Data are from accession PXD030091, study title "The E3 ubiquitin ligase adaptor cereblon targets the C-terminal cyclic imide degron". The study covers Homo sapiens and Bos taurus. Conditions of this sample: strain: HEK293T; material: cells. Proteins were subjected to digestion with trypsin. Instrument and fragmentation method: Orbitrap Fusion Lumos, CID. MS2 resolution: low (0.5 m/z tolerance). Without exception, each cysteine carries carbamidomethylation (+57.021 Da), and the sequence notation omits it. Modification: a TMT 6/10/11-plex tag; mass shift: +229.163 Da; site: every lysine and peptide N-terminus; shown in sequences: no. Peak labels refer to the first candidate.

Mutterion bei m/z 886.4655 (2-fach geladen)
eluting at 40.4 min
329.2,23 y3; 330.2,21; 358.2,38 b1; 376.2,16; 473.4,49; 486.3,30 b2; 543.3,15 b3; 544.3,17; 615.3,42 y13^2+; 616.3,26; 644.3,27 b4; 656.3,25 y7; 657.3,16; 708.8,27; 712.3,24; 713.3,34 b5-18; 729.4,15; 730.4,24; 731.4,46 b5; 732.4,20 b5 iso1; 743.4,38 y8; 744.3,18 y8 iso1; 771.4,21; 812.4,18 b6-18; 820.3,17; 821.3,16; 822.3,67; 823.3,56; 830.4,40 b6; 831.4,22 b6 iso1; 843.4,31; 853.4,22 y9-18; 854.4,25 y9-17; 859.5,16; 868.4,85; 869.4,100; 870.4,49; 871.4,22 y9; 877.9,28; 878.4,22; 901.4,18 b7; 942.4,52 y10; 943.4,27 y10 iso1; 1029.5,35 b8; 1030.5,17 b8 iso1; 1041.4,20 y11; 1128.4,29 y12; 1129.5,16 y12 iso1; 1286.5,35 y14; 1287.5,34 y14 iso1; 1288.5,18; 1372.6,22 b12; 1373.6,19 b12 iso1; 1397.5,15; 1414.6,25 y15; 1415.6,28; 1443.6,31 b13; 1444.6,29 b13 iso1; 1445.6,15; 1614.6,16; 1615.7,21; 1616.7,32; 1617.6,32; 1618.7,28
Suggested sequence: QQGTSVAQSGAQAPGR (confidence 99%)
Modified residues: only the fixed ones
Formula: C69[13C]4H123N24[15N]O26
Calculated mass: 1770.9176 Da
Error: -0.6 ppm
Intensity explained: 49%
Taxon: Homo sapiens
Measured neutral mass: 1770.916 Da
Order not shown by the fragments: G10-Q12, P14-R16